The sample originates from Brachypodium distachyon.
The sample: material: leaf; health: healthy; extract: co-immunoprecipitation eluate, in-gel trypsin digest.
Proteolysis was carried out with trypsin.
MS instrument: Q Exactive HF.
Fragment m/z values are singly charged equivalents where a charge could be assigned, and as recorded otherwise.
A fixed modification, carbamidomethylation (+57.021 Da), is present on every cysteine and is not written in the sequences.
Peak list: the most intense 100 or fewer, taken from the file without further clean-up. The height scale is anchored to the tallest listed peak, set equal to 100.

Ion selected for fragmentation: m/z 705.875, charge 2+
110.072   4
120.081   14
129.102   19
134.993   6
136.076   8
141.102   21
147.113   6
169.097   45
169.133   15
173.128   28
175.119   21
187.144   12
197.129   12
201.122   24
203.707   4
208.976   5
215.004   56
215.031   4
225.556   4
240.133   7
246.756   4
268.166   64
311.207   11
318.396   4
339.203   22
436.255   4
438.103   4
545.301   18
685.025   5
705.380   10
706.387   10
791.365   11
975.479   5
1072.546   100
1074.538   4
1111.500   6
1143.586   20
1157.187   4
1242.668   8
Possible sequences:
1) APVAPALMDAAVER (99%)
Mods: none; Backbone bonds with an ion: 7 of 13; Protein match: Carbonic anhydrase (LOC100834303, A0A0Q3ISW1); Position in protein: 49-62; Organism: Brachypodium distachyon; Measured neutral mass: 1409.735 Da; Cleavage: one end was not made by the enzyme; Order not shown by the fragments: A1-P2, A6-L7, M8-D9, A10-E13
Fragment matches:
  141.102 a2
  169.097 b2
  169.133 int(PV-CO)
  175.119 y1
  197.129 int(PV)
  240.133 int(APA)
  268.166 b3
  311.207 a4
  339.203 b4
  436.255 b5
  545.301 y5
  791.365 y7
  975.479 y9
  1072.546 y10
  1143.586 y11
  1242.668 y12